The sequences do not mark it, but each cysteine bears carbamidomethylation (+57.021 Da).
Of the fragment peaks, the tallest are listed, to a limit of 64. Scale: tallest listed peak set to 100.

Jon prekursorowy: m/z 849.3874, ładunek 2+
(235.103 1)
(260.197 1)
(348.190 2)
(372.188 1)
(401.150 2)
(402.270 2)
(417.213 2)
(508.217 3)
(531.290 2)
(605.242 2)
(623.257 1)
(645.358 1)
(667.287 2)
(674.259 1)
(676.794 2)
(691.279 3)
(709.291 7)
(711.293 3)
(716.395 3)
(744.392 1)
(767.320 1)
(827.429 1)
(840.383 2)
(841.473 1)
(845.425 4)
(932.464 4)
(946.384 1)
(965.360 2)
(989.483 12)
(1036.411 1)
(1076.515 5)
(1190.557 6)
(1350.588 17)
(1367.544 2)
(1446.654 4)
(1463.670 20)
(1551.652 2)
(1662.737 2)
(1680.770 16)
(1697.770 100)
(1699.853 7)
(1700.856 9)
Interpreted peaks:
- 260.197: y2 +IK
- 402.270: y4 +AA
- 645.358: y6 +NE
- 716.395: y7 +A
- 845.425: y8 +E
- 932.464: y9 +S
- 989.483: y10 +G
- 1076.515: y11 +S
- 1190.557: y12 +N
- 1350.588: y13 +C
- 1463.670: y14 +I
- 235.103: b2 +SF
- 348.190: b3 +I
- 508.217: b4 +C
- 709.291: b6 +NS
- 1367.544: b13
- 1551.652: b15 +AI
- 827.429: y8-H2O
- 667.287: y13-NH3 2+
- 1446.654: y14-NH3
- 605.242: b5-NH3
- 691.279: b6-H2O
- 965.360: b9-NH3
- 1036.411: b10-NH3
- 840.383: p-H2O 2+
- 1697.770: p
Putative IDs: {"SFICNSGSEANEAAIK": 0.99}
PTMs: only the fixed ones | Calculated mass: 1696.7726 Da | Error: -7.3 ppm | Backbone bonds with an ion: 13 of 15 | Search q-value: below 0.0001 | Taxon: Periconia digitata | Measured neutral mass: 1696.760 Da | Order taken from the database: S1-F2, N11-E12

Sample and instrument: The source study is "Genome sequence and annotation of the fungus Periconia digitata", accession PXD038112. The sample is from Periconia digitata. Experimental condition: strain: Y3 (CNCM I-4278); material: mycelium. The proteins were cleaved with trypsin. Data were collected on timsTOF Pro.